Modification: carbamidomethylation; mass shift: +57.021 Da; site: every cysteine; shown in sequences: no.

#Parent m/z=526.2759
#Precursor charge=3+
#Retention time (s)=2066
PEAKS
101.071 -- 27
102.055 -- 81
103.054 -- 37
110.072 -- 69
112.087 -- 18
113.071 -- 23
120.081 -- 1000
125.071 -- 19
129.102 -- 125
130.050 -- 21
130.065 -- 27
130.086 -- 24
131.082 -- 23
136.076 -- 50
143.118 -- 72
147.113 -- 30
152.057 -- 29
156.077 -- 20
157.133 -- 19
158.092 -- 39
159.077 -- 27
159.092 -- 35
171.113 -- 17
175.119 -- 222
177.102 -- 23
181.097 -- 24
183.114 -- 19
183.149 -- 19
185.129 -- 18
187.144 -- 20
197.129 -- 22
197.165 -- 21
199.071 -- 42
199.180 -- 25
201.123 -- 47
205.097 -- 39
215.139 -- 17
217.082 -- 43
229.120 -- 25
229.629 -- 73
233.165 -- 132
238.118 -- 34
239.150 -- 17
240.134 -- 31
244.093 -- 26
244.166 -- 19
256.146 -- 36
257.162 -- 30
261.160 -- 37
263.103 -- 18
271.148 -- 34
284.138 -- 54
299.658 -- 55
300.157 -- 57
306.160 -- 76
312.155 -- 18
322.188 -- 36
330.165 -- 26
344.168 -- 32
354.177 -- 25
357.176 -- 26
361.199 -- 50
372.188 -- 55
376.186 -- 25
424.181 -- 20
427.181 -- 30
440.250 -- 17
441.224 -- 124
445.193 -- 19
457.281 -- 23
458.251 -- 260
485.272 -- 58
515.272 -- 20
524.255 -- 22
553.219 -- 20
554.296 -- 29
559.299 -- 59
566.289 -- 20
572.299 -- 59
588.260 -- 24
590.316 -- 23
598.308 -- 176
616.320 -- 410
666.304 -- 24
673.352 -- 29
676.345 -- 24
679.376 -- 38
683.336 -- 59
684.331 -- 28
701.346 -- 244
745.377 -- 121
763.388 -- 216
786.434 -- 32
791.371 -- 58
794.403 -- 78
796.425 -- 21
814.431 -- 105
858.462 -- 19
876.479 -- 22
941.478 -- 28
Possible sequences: {"KQDISELFGTPWR": 0.99}
Modifications: none | Theoretical neutral mass: 1575.8045 Da | Residues the ladder does not order: K1-Q2
Fragment matches: 101.071 [immonium Q], 102.055 [immonium E], 112.087 [immonium R-NH3], 120.081 [b2-H2O^2], 131.082 [int. GT-CO], 158.092 [y1-NH3], 159.077 [int. GT], 159.092 [immonium W], 175.119 [y1], 177.102 [int. FG-CO], 183.114 [int. IS-H2O], 199.071 [int. SE-H2O], 201.123 [int. IS], 205.097 [int. FG], 217.082 [int. SE], 229.120 [int. DI], 229.629 [y3^2], 233.165 [int. LF-CO], 239.150 [b2-H2O], 240.134 [b2-NH3], 244.093 [int. QD], 256.146 [int. PW-CO], 257.162 [b2], 261.160 [int. LF], 271.148 [y4-H2O^2], 284.138 [int. PW], 299.658 [y5-H2O^2], 312.155 [int. ISE-H2O], 330.165 [int. ISE], 344.168 [y2-NH3], 354.177 [b3-H2O], 357.176 [int. QDI], 361.199 [y2], 372.188 [b3], 441.224 [y3-NH3], 445.193 [int. DISE], 458.251 [y3], 485.272 [b4], 554.296 [b5-H2O], 559.299 [y4], 572.299 [b5], 598.308 [y5-H2O], 616.320 [y5], 673.352 [a6], 683.336 [b6-H2O], 701.346 [b6], 745.377 [y6-H2O], 763.388 [y6], 786.434 [a7], 796.425 [b7-H2O], 814.431 [b7], 858.462 [y7-H2O], 876.479 [y7]

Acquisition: organism=Methylomonas sp. Enzymatic digestion was performed using trypsin. Instrument used: Q Exactive Plus. Fragmentation used: HCD.